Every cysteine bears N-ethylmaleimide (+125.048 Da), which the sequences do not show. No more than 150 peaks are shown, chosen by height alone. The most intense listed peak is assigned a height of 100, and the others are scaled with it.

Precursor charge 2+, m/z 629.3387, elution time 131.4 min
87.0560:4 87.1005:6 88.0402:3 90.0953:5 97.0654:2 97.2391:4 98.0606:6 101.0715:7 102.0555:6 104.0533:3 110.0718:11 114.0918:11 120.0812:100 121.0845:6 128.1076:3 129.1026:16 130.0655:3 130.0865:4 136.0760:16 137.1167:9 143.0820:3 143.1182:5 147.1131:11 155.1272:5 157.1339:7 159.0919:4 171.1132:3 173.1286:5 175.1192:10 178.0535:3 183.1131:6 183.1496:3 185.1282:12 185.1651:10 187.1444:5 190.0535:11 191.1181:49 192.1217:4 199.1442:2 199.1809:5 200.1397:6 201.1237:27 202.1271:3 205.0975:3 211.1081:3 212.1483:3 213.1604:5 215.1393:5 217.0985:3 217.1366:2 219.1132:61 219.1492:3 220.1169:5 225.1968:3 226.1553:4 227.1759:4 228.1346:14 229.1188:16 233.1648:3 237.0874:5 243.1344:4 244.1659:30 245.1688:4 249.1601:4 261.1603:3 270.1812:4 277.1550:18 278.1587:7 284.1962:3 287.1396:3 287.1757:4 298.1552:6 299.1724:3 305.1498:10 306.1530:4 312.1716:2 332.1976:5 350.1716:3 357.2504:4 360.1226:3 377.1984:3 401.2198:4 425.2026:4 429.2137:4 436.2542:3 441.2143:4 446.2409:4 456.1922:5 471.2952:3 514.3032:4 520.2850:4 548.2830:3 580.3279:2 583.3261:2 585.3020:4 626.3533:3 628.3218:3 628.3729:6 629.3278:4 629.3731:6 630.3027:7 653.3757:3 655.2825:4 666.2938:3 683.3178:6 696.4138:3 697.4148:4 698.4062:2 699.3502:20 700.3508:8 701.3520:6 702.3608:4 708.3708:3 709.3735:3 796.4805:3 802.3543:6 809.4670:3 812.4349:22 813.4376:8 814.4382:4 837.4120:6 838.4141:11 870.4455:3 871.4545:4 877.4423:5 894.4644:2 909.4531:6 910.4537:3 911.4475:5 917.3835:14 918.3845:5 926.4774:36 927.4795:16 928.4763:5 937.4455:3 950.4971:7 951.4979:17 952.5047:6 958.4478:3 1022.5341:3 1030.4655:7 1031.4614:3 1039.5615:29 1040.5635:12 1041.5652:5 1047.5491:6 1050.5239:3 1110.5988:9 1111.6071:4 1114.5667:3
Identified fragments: y1 = 147.11 | y2 = 244.17 | y3 = 357.25 | y4 = 471.30 | y5 = 699.35 | y6 = 812.43 | y7 = 926.48 | y8 = 1039.56 | y8(2+) = 520.29 | y9 = 1110.60 | b2 = 219.11 | b3 = 332.20 | b4 = 446.24 | y1-H2O = 129.10 | y1-NH3 = 130.09 | y2-H2O = 226.16 | y7-NH3 = 909.45 | y8-NH3 = 1022.53 | b4-NH3 = 429.21 | a2 = 191.12 | int(AL-CO) = 157.13 | int(AL) = 185.13 | int(LN-CO) = 200.14 | int(LN) = 228.13 | int(ALN) = 299.17 | int(NLC) = 456.19 | imm N = 87.06 | imm F = 120.08 | imm F 13C = 121.08 | a2 13C = 192.12 | b2 13C = 220.12 | y2 13C = 245.17 | y5 13C = 700.35 | y5 13C2 = 701.35 | y5 13C3 = 702.36 | y6 13C = 813.44 | y6 13C2 = 814.44 | y7-NH3 13C = 910.45 | y7 13C = 927.48 | y7 13C2 = 928.48 | y8 13C = 1040.56 | y8 13C2 = 1041.57 | y9 13C = 1111.61
Candidate sequences:
1. FALNLCNLPK, firm
Calculated monoisotopic mass: 1256.6587 Da
Error: +3.3 ppm
Matched intensity: 50%
Bonds covered: 9 of 9
Organism: Drosophila melanogaster

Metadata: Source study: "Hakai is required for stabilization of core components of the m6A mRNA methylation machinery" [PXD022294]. The specimen is from Drosophila melanogaster. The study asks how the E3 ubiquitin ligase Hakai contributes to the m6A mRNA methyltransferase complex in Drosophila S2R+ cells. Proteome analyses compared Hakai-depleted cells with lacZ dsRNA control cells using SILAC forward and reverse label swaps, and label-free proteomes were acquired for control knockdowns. Cleaved with trypsin. Instrument: Q Exactive Plus; fragmentation: HCD.